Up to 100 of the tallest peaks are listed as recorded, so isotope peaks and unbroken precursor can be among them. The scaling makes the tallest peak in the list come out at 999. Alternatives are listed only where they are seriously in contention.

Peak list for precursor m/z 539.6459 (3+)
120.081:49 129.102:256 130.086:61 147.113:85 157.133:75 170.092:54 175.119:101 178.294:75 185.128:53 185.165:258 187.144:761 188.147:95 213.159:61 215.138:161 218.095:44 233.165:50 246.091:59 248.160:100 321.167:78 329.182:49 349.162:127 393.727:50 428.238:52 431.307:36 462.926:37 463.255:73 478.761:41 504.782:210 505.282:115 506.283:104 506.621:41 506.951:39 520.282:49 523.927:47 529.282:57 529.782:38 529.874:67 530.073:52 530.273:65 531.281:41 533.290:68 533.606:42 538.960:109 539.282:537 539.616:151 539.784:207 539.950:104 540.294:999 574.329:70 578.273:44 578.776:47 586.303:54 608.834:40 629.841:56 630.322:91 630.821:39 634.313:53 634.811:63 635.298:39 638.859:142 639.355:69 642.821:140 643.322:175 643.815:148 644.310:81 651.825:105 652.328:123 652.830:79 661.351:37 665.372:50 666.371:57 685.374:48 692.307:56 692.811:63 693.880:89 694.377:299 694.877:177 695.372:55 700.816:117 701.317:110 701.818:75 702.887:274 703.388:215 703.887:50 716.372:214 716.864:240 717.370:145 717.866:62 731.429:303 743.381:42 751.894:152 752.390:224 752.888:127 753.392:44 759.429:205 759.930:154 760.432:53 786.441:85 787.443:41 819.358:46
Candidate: VLQESSKKDQLITK
Confidence: confident, 99%
Modified residues: none; Formula: C70H125N19O24; Calculated monoisotopic mass: 1615.9145 Da; Intensity explained: 23%; Bond coverage: 5 of 13; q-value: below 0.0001; Measured neutral mass: 1615.916 Da
Peaks accounted for: 694.377 y12-NH3²⁺; 702.887 y12²⁺; 185.165 a2; 129.102 y1-H2O; 703.388 y12²⁺ M+1; 759.429 y13²⁺; 694.877 y12-NH3²⁺ M+1; 759.930 y13²⁺ M+1; 638.859 y11²⁺; 248.160 y2; 693.880 y12-H2O²⁺; 147.113 y1; 639.355 y11²⁺ M+1; 130.086 y1-NH3; 213.159 b2; 760.432 y13²⁺ M+2; 703.887 y12²⁺ M+2; 506.621 y13³⁺; 506.951 y13³⁺ M+1

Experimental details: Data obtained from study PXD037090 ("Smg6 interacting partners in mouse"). Organism: Mus musculus. Digested with trypsin. Fragmentation was carried out by HCD, with LTQ Orbitrap Elite as the instrument.